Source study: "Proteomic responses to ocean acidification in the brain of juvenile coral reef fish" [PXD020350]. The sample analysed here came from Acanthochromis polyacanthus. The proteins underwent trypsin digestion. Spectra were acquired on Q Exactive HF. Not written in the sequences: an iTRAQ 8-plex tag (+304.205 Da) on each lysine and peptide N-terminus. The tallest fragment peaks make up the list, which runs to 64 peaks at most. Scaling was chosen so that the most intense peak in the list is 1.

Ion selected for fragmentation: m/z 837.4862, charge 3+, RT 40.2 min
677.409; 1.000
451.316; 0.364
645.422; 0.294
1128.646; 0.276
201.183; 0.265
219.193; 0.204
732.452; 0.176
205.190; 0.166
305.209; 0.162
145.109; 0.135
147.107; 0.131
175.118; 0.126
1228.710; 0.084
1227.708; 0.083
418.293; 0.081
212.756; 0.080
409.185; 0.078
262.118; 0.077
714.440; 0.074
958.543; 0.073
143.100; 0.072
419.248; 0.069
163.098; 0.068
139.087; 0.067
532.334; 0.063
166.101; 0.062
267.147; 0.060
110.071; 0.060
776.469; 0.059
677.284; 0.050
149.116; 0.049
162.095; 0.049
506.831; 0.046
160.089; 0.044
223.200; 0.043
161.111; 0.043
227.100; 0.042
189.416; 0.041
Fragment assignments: 451.316 [y1], 677.409 [y3], 776.469 [y4], 419.248 [b1], 532.334 [b2], 645.422 [b3], 732.452 [b4], 958.543 [b6], 1128.646 [b8], 1227.708 [b9], 714.440 [b4-H2O], 227.100 [int. PE], 262.118 [int. FN], 409.185 [int. FFN], 305.209 [whole tag], 1228.710 [b9 M+1]
Proposed sequence: NLISPELGVVFFNVPEK, probability 0.99
Modifications: only the fixed ones
Share of listed intensity explained: 60%
Bond coverage: 10 of 16
Observed mass: 2509.437 Da